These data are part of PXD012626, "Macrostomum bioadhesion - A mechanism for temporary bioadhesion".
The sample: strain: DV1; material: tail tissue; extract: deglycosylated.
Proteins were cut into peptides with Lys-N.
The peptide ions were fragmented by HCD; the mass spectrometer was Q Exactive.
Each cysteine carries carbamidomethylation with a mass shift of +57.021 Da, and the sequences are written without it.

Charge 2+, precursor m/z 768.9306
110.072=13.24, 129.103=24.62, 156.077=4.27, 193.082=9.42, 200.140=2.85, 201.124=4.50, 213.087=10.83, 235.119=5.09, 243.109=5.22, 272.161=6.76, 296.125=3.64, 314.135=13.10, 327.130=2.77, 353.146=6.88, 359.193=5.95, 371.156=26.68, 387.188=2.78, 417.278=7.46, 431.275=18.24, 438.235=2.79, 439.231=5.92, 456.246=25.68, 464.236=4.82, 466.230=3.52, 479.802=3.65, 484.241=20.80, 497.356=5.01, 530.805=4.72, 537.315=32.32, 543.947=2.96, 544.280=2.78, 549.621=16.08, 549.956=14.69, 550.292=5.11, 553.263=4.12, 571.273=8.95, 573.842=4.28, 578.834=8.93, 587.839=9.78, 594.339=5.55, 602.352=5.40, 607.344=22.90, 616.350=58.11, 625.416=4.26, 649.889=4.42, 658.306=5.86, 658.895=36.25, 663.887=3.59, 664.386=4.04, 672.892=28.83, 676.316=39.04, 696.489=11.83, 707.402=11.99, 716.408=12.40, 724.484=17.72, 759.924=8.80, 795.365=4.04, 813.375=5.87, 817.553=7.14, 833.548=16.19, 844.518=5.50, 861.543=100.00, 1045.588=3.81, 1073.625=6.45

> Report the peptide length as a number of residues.
A total of 14 residues.

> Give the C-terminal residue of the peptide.
Serine, symbol S.

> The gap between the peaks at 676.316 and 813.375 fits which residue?
The spacing comes out at 137.059. That corresponds to histidine (H), residue mass 137.059.

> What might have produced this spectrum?
KVLRQVHPDTGISS (high)

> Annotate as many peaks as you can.
y2 = 193.082, y5 = 464.236, y7 = 676.316, y8 = 813.375, b4 = 497.356, b5 = 625.416, b6 = 724.484, b7 = 861.543, b7^2+ = 431.275, b8^2+ = 479.802, b9 = 1073.625, b9^2+ = 537.315, b10^2+ = 587.839, b11^2+ = 616.350, b12^2+ = 672.892, b13^2+ = 716.408, y7-H2O = 658.306, y8-H2O = 795.365, b7-NH3 = 844.518, b10-H2O^2+ = 578.834, b11-H2O^2+ = 607.344, b12-H2O^2+ = 663.887, b13-H2O^2+ = 707.402, a6 = 696.489, a7 = 833.548, precursor-H2O^2+ = 759.924, internal-IS = 201.124, internal-PD = 213.087, internal-HP = 235.119, internal-TGI = 272.161, internal-PDT-H2O = 296.125, internal-PDT = 314.135, internal-TGIS = 359.193, internal-PDTG = 371.156, internal-DTGI = 387.188, internal-PDTGI = 484.241, internal-PDTGIS = 571.273, H immonium = 110.072, b12-H2O^2+ 13C = 664.386

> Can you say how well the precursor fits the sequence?
From the calculated m/z, 768.9283, an error of +3.0 ppm follows.

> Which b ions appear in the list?
b4, b5, b6, b7, b8, b9, b10, b11, b12 and b13.